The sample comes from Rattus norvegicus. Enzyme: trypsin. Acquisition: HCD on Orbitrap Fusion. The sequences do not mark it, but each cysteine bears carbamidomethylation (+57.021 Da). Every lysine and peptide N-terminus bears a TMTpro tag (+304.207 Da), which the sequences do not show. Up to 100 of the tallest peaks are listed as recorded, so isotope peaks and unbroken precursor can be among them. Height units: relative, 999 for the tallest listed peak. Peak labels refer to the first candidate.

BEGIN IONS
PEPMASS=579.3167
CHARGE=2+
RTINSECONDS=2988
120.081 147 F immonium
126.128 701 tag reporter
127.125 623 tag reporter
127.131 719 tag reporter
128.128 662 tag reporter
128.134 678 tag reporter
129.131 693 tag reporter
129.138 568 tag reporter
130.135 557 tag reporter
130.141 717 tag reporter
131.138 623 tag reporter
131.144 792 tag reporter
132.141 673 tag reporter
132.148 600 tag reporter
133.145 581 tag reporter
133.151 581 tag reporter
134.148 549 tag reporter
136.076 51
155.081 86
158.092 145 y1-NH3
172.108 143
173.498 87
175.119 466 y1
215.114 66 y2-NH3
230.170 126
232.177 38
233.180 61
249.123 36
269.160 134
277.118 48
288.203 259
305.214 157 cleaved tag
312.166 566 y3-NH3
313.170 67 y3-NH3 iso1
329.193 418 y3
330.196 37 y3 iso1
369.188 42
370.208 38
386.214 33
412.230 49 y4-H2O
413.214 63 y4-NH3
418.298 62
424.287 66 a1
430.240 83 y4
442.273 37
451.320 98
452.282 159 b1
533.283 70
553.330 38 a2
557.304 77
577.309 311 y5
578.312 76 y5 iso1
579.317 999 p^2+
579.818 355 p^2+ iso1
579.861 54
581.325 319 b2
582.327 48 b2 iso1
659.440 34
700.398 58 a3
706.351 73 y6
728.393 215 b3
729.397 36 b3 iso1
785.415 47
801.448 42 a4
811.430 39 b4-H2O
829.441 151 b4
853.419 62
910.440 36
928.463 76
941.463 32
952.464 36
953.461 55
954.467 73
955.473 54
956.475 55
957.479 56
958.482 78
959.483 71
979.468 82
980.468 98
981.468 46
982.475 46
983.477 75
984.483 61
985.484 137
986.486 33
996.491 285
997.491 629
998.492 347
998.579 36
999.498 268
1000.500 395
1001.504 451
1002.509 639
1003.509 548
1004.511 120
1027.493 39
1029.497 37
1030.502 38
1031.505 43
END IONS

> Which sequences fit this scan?
FEFTPGR (99%)

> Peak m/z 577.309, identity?
The identity of the m/z 577.309 peak is y5: the last 5 residues (FTPGR), charge 1+.